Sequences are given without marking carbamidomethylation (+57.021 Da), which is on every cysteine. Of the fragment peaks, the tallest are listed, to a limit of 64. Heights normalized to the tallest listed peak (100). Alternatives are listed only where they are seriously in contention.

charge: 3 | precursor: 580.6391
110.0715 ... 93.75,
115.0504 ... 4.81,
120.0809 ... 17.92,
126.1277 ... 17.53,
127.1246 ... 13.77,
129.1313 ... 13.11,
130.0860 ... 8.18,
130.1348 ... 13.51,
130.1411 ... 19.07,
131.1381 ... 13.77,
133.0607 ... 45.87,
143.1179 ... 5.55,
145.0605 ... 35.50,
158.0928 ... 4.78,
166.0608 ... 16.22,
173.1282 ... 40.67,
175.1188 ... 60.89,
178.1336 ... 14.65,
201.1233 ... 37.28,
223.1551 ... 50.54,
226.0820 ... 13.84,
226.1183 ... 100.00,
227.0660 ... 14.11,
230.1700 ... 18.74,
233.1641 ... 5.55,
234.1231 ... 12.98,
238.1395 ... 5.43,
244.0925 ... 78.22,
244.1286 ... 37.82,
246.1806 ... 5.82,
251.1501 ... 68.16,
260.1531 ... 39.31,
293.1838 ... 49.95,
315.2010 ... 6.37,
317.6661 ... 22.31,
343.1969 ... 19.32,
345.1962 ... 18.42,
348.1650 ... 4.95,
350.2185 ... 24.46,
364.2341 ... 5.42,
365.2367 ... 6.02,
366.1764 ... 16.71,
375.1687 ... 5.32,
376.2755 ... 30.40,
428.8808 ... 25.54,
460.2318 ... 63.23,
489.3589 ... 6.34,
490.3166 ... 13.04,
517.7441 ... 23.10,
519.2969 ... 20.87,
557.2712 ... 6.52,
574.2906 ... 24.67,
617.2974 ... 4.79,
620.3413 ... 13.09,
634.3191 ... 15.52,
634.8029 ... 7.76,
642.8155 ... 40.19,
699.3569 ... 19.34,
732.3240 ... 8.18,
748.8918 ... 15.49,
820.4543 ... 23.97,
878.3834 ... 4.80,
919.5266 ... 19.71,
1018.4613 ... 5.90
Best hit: [Carbamyl]-TVVLHIDGLDDTSRR - 0.99
Chemical formula: C72H122N24O26
Theoretical neutral mass: 1738.8962 Da
Mass error: -0.4 ppm
Matched intensity: 51%
Bonds covered: 10 of 14
Protein: Armadillo repeat-containing protein 1 (ARMC1, Q9NVT9)
Precursor neutral mass: 1738.895 Da
Order taken from the database: G8-D10, T12-R14
Ions assigned:
110.0715 ... 93.75 = immonium H,
115.0504 ... 4.81 = none,
120.0809 ... 17.92 = none,
126.1277 ... 17.53 = none,
127.1246 ... 13.77 = none,
129.1313 ... 13.11 = none,
130.0860 ... 8.18 = none,
130.1348 ... 13.51 = none,
130.1411 ... 19.07 = none,
131.1381 ... 13.77 = none,
133.0607 ... 45.87 = none,
143.1179 ... 5.55 = none,
145.0605 ... 35.50 = b1,
158.0928 ... 4.78 = y1-NH3,
166.0608 ... 16.22 = none,
173.1282 ... 40.67 = none,
175.1188 ... 60.89 = y1,
178.1336 ... 14.65 = none,
201.1233 ... 37.28 = none,
223.1551 ... 50.54 = none,
226.0820 ... 13.84 = none,
226.1183 ... 100.00 = b2-H2O,
227.0660 ... 14.11 = none,
230.1700 ... 18.74 = none,
233.1641 ... 5.55 = none,
234.1231 ... 12.98 = none,
238.1395 ... 5.43 = none,
244.0925 ... 78.22 = none,
244.1286 ... 37.82 = b2,
246.1806 ... 5.82 = none,
251.1501 ... 68.16 = y4-H2O^2+,
260.1531 ... 39.31 = y4^2+,
293.1838 ... 49.95 = none,
315.2010 ... 6.37 = a3,
317.6661 ... 22.31 = y5^2+,
343.1969 ... 19.32 = b3,
345.1962 ... 18.42 = none,
348.1650 ... 4.95 = none,
350.2185 ... 24.46 = int. VLH,
364.2341 ... 5.42 = int. LHI,
365.2367 ... 6.02 = none,
366.1764 ... 16.71 = y6-H2O^2+,
375.1687 ... 5.32 = none,
376.2755 ... 30.40 = none,
428.8808 ... 25.54 = none,
460.2318 ... 63.23 = y8^2+,
489.3589 ... 6.34 = none,
490.3166 ... 13.04 = none,
517.7441 ... 23.10 = y9^2+,
519.2969 ... 20.87 = y4,
557.2712 ... 6.52 = none,
574.2906 ... 24.67 = y10^2+,
617.2974 ... 4.79 = y5-NH3,
620.3413 ... 13.09 = none,
634.3191 ... 15.52 = y5,
634.8029 ... 7.76 = none,
642.8155 ... 40.19 = y11^2+,
699.3569 ... 19.34 = y12^2+,
732.3240 ... 8.18 = y6-NH3,
748.8918 ... 15.49 = y13^2+,
820.4543 ... 23.97 = none,
878.3834 ... 4.80 = none,
919.5266 ... 19.71 = none,
1018.4613 ... 5.90 = none

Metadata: Species sampled: Homo sapiens. Recorded for this sample: strain: U1810; material: lung cancer cell line cells; time: 32 h after transfection; method: TMT-10plex, HiRIEF, Q Exactive. Enzyme: trypsin. Precursors were fragmented using HCD.